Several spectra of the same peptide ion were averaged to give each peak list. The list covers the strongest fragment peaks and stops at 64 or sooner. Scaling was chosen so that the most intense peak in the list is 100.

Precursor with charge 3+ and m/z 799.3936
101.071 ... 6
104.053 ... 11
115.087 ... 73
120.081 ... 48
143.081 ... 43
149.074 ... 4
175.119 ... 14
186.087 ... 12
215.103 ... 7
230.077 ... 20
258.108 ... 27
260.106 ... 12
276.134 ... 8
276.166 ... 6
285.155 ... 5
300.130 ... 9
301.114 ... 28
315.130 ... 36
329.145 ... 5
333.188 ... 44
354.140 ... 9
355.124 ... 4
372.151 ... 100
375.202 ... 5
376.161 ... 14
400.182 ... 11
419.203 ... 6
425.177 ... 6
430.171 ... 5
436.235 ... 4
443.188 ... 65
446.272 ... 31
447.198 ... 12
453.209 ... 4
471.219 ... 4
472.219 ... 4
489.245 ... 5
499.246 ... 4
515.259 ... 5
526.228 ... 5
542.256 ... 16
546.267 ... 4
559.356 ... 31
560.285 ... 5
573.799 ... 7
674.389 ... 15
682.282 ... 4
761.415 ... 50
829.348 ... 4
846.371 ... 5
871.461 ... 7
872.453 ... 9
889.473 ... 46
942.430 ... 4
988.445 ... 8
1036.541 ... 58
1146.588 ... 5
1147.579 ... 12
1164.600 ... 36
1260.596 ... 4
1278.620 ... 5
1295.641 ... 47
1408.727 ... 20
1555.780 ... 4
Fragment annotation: 175.119 -> y1; 276.166 -> y2; 333.188 -> y3; 446.272 -> y4; 559.356 -> y5; 674.389 -> y6; 761.415 -> y7; 889.473 -> y8; 1036.541 -> y9; 1164.600 -> y10; 1295.641 -> y11; 1408.727 -> y12; 1555.780 -> y13; 143.081 -> b1; 258.108 -> b2; 315.130 -> b3; 372.151 -> b4; 443.188 -> b5; 542.256 -> b6; 988.445 -> b10; 871.461 -> y8-18; 872.453 -> y8-17; 436.235 -> y8-18^2; 1146.588 -> y10-18; 1147.579 -> y10-17; 573.799 -> y10-18^2; 1278.620 -> y11-17; 354.140 -> b4-18; 425.177 -> b5-18; 115.087 -> a1; 186.087 -> internal-AN; 230.077 -> internal-DGG; 260.106 -> internal-MQ; 276.134 -> internal-QF; 285.155 -> internal-VAN; 300.130 -> internal-ANN; 301.114 -> internal-DGGA; 375.202 -> internal-NFL; 376.161 -> internal-NNF; 447.198 -> internal-ANNF; 489.245 -> internal-NNFL; 101.071 -> imm. Q; 104.053 -> imm. M; 120.081 -> imm. F
Peptide call: (+43.01)-VDGGAVANNFLMQFQSDILGTR
Confidence: 0.99
Other candidates: none found
Mods: carbamylation on the N-terminus
Theoretical neutral mass: 2395.1590 Da
Bond coverage: 19 of 21
Protein match: Glycerol kinase (glpK, P0A6F3)
Residues: 409-430
Taxon: Escherichia coli
Order taken from the database: A7-N9

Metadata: The sample derives from Escherichia coli. Tandem mass spectra were obtained by HCD.